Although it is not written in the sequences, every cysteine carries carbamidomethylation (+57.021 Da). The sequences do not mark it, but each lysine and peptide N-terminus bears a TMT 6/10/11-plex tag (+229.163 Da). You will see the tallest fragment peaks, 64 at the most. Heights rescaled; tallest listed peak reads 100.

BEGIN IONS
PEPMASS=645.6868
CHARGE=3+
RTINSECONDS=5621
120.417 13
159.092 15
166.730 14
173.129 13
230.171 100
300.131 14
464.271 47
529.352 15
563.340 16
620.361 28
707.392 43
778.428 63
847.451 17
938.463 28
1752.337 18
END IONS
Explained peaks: [(230.171, "cleaved tag"), (300.131, "int GGGQ"), (464.271, "b2"), (563.340, "b3"), (620.361, "b4"), (707.392, "b5"), (778.428, "b6"), (938.463, "b7")]
Proposed peptide: YAVGSACIGGGQGIAVIL
Chance of being right: 90%
Mods: only the fixed ones | Elemental formula: C83[13C]4H144N21[15N]O25S | Calculated mass: 1934.0498 Da | Precursor error: -5.8 ppm | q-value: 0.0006 | Protein match: 3-ketoacyl-CoA thiolase, mitochondrial (acaa2, Q7ZVG1)

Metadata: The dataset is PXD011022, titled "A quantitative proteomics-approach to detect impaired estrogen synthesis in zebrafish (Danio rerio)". Organism: Danio rerio. Sample conditions: material: liver; time: 21 days exposure. Enzymatic digestion was performed using trypsin. Analysis was carried out on Q Exactive.